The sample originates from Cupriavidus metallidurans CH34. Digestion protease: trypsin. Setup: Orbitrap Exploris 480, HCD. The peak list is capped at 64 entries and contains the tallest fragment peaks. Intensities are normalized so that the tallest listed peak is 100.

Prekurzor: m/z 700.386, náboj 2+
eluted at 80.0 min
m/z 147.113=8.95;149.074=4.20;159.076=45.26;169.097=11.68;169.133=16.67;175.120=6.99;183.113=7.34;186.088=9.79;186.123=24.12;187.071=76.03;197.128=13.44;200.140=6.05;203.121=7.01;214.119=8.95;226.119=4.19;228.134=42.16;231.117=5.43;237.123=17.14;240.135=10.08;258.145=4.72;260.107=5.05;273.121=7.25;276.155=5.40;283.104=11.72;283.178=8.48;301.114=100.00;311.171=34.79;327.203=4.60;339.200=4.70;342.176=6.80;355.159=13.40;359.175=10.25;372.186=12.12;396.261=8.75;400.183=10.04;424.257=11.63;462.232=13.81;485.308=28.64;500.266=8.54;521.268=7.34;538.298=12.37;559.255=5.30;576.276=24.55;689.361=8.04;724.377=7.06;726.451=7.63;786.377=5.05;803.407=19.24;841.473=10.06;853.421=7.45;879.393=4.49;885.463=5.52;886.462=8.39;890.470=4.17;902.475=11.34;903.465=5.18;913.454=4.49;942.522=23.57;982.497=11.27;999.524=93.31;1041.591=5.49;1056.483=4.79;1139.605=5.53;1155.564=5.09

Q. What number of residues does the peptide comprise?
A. Number of residues: 15.

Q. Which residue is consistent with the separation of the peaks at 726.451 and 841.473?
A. gap=115.022; residue=aspartate (D); residue mass=115.027

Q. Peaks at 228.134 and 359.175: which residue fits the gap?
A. With a residue mass of 131.040, methionine (M) matches the gap of 131.041.

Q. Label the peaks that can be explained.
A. y1 (147.11) | y5 (485.31) | y8 (726.45) | y9 (841.47) | y10 (942.52) | y11 (1041.59) | b3 (228.13) | b4 (359.18) | a3 (200.14)

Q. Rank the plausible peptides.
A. {"AGVMVTDGALPAGIK": "99%"}

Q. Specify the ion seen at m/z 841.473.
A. The m/z 841.473 peak is y9, meaning the last 9 residues (DGALPAGIK), charge 1+.

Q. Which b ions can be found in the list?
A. b3 and b4.